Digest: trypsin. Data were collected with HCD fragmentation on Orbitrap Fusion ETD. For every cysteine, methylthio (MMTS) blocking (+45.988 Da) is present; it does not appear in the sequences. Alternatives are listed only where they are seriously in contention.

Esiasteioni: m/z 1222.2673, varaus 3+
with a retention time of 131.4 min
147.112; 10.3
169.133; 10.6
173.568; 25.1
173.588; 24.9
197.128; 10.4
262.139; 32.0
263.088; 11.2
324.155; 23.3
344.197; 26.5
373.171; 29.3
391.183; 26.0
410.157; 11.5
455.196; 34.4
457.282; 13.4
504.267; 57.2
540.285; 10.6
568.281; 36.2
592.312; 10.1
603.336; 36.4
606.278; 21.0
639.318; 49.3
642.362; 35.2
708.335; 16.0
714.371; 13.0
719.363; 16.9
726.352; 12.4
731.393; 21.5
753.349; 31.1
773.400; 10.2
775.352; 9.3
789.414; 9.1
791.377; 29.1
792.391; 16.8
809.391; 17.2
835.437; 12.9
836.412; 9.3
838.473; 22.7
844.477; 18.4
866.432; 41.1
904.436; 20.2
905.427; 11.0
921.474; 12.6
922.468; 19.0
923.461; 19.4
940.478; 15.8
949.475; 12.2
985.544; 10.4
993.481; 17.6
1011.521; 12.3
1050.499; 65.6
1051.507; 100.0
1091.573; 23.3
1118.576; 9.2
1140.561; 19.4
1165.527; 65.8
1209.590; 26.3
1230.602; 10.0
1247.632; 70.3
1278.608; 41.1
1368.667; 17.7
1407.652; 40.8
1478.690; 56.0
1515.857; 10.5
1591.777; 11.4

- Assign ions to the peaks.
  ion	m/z
b9	1051.507
b11	1247.632
y10	1165.527
y9	1050.499
y4	504.267
y13	1478.690
int(PPEMLA)	639.318
b7	866.432
y11	1278.608
y12	1407.652
y5	603.336
int(PPEML)	568.281
int(PVFLGQ)	642.362
int(PPEM)	455.196
y2	262.139
b6	753.349
y3-H2O	373.171
int(FPV)	344.197
y22 2+	1209.590
y3	391.183
int(PPE)	324.155
y6	731.393
b5	606.278
b8	923.461
y7	844.477
y8	993.481
int(PVFL)	457.282
y6-NH3	714.371
b3	410.157
y14	1591.777
b2	263.088
int(PV-CO)	169.133
int(PV)	197.128
y1	147.112
b11-NH3	1230.602

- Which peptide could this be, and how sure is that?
  MMFPVFLGQPVPPEMLASTLAELDGCLQVLEDK (confidence 99%)

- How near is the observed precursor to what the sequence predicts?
  The mass error is +0.8 ppm, as the calculated m/z is 1222.2663.

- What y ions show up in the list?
  y1, y2, y3, y4, y5, y6, y7, y8, y9, y10, y11, y12, y13, y14 and y22.